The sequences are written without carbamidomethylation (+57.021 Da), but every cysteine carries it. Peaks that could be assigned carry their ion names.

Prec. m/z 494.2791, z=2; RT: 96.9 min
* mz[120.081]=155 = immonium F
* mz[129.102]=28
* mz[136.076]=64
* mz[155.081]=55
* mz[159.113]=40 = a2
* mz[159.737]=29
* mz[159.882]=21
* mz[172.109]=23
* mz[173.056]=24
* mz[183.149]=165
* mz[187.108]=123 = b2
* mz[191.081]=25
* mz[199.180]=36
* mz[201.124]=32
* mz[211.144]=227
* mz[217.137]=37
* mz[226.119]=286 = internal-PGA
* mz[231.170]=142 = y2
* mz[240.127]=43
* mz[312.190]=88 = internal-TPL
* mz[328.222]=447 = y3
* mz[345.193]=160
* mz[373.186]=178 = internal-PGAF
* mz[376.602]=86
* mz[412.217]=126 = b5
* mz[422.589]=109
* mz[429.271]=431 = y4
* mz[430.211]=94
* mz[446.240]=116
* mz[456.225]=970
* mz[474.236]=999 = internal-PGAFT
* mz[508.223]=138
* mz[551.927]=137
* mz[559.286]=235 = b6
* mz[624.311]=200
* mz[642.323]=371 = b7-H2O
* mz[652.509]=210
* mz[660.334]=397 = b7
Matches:
1. VSPGAFTPLV | 0.99
Molecular formula: C47H74N10O13; Mass error: -0.0 ppm; Matched intensity: 57%; Bond coverage: 5 of 9; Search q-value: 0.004; Protein: Decorin (DCN, P07585); Residues: 120-129; Peptide ends: one end was not made by the enzyme

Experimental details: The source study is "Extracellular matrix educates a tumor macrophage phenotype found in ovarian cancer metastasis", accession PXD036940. Source organism: Homo sapiens. Sample details: clinical group: ovarian cancer metastasis; extract: ECM enrichment, urea solubilization, trypsin digest. Digestion of the proteins employed trypsin. Run on Q Exactive.